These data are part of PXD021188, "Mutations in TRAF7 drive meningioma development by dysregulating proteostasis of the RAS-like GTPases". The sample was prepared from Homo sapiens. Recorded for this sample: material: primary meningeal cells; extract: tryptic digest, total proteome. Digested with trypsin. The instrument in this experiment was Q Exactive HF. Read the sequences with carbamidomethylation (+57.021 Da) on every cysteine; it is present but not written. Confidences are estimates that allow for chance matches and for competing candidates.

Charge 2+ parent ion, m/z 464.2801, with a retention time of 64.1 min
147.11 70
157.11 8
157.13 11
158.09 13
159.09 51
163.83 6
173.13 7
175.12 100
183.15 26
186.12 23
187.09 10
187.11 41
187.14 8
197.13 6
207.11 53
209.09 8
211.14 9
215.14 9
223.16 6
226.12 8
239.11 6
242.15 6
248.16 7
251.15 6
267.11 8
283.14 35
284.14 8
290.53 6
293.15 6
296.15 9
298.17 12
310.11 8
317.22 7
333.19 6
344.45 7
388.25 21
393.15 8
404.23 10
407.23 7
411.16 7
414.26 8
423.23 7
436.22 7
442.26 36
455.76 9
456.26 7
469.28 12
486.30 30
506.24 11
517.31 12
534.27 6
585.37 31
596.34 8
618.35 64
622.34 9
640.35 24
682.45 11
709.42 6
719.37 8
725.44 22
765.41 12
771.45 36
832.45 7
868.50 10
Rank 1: RWVPTLR (confidence 99%)
PTMs: none | Molecular formula: C43H70N14O9 | Calculated monoisotopic mass: 926.5450 Da | Mass error: +0.7 ppm | Matched intensity: 35% | Backbone bonds with an ion: 5 of 6 | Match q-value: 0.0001 | From protein: SWI/SNF-related matrix-associated actin-dependent regulator of chromatin subfamily A member 5 (SMARCA5, O60264) | Location: 250-256 | Taxon: Homo sapiens | Precursor neutral mass: 926.546 Da | Order not shown by the fragments: P4-T5
Ions assigned: 175.12 y1, 486.30 y4, 585.37 y5, 771.45 y6, 442.26 b3, 640.35 b5, 157.11 y1-H2O, 158.09 y1-NH3, 469.28 y4-NH3, 622.34 b5-H2O, 414.26 a3, 455.76 p-NH3++, 159.09 immonium W